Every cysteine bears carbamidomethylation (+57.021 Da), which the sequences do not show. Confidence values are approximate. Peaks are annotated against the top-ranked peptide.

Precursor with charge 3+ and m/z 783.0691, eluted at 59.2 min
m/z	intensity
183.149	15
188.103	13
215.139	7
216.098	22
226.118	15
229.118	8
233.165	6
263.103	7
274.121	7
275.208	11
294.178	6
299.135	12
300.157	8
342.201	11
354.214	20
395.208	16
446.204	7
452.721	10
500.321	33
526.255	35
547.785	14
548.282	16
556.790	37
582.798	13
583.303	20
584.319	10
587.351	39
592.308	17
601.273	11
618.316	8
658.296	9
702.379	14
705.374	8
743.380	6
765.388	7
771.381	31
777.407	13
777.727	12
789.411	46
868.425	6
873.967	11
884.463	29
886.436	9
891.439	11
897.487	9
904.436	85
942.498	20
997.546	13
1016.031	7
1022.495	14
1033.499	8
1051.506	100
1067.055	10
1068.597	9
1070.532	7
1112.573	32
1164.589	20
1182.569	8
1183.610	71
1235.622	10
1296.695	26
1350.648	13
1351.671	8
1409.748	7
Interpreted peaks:
* 275.21 = y2
* 500.32 = y4
* 587.35 = y5
* 294.18 = y5^2
* 702.38 = y6
* 789.41 = y7
* 395.21 = y7^2
* 904.44 = y8
* 452.72 = y8^2
* 1051.51 = y9
* 526.26 = y9^2
* 1164.59 = y10
* 582.80 = y10^2
* 1235.62 = y11
* 618.32 = y11^2
* 1350.65 = y12
* 873.97 = y16^2
* 942.50 = y17^2
* 1016.03 = y18^2
* 216.10 = b2
* 601.27 = b5
* 658.30 = b6
* 771.38 = b7
* 884.46 = b8
* 997.55 = b9
* 1112.57 = b10
* 556.79 = b10^2
* 1183.61 = b11
* 592.31 = b11^2
* 1296.70 = b12
* 1033.50 = y9-H2O
* 299.14 = b3-H2O
* 446.20 = b4-H2O
* 547.79 = b10-H2O^2
* 548.28 = b10-NH3^2
* 583.30 = b11-H2O^2
* 188.10 = a2
* 743.38 = a7
* 226.12 = PQ internal
* 229.12 = LD internal
* 263.10 = FD internal
* 300.16 = LDA internal
* 342.20 = LLD internal
* 354.21 = PQK internal
Interpretation: NTTFHGILLDALFDSDSPQKK
Probability correct: 0.99
Next best: n/a
Calculated mass: 2346.1856 Da | Precursor mass error: -0.0 ppm | Explained intensity: 84% | Backbone bonds with an ion: 17 of 20 | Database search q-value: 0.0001 | Protein: Fatty acid synthase (PSYICH_LOCUS15116, A0A9P0DBQ1) | Protein positions: 1679-1699 | Observed mass: 2346.185 Da | Order not fixed by the main ion series: N1-T2, P18-Q19

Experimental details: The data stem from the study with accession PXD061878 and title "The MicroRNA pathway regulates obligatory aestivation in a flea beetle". This one is from Psylliodes chrysocephalus. Recorded for this sample: material: whole body, adult females (pool of 4). The digesting enzyme was trypsin. Acquisition: HCD on Q Exactive.